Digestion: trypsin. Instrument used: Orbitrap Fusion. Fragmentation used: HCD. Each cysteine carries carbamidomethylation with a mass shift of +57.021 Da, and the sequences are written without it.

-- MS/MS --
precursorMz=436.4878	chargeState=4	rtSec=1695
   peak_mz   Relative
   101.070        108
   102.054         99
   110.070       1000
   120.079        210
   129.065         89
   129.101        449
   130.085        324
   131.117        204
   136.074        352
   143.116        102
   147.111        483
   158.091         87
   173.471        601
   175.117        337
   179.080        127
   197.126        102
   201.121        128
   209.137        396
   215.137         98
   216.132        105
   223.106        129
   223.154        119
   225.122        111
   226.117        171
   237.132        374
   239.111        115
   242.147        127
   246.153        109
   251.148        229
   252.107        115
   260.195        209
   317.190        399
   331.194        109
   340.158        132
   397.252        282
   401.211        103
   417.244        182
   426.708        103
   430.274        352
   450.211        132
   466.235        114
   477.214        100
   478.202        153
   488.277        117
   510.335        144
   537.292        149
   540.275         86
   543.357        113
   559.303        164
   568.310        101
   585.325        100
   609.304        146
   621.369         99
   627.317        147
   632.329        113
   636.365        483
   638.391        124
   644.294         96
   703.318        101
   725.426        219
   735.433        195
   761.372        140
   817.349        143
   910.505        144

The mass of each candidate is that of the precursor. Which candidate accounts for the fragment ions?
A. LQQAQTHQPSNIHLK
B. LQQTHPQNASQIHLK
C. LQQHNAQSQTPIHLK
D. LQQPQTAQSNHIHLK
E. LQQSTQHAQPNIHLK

LQQTHPQNASQIHLK, option B. Matched b and y ions stand at 6 for A, 9 for B, 5 for C, 5 for D and 5 for E.

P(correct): 99%
Ions assigned:
imm(Q) 101.070
imm(H) 110.070
y1-H2O 129.101
y1-NH3 130.085
y1 147.111
b2-NH3 225.122
b2 242.147
y2 260.195
int(PQN) 340.158
y3 397.252
int(SQIH) 466.235
int(HPQN) 477.214
y4 510.335
y10-H2O++ 559.303
y10++ 568.310
y5-NH3 621.369
y5 638.391
y6 725.426
y8 910.505